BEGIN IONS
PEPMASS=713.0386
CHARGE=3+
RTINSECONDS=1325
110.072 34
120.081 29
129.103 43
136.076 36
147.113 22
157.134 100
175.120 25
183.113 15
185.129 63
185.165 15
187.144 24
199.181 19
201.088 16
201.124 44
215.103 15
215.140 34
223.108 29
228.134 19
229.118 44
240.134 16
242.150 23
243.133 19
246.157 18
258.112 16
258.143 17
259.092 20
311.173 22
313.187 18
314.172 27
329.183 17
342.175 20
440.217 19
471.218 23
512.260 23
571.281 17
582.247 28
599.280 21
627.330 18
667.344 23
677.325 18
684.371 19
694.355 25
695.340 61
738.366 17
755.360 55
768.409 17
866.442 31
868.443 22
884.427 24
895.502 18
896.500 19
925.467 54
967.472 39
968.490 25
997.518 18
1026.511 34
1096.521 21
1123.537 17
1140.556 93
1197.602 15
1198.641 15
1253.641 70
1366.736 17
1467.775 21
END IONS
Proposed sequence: ALEEAGVTIINTGIGWHEAR 99%
Modified residues: none | Molecular formula: C94H149N27O30 | Mass error: -1.1 ppm | Protein match: 2,4-dienoyl-CoA reductase (VC_1993, Q9KQK5) | Location: 236-255 | Observed mass: 2136.094 Da | Residues whose order the peaks leave open: A1-L2, E4-G6, G15-W16, H17-E18
What each peak is: 175.12 = y(1), 246.16 = y(2), 512.26 = y(4), 755.36 = y(6), 868.44 = y(7), 925.47 = y(8), 1026.51 = y(9), 1140.56 = y(10), 1253.64 = y(11), 627.33 = y(11)++, 1366.74 = y(12), 1467.78 = y(13), 185.13 = b(2), 314.17 = b(3), 571.28 = b(6), 1123.54 = y(10)-NH3, 968.49 = y(18)-NH3++, 157.13 = a(2), 183.11 = VT-H2O internal, 187.14 = TI-CO internal, 201.09 = EA internal, 201.12 = VT internal, 215.14 = TI internal, 228.13 = IN internal, 243.13 = LE internal, 259.09 = EE internal, 311.17 = INT-H2O internal, 329.18 = INT internal, 110.07 = immonium H

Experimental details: The sample analysed here came from Vibrio cholerae O1 biovar El Tor str. N16961. Recorded for this sample: strain: N16961; material: membrane fraction; fraction: gel band 10. Enzymatic digestion was performed using trypsin. Data acquired on Orbitrap Fusion Lumos.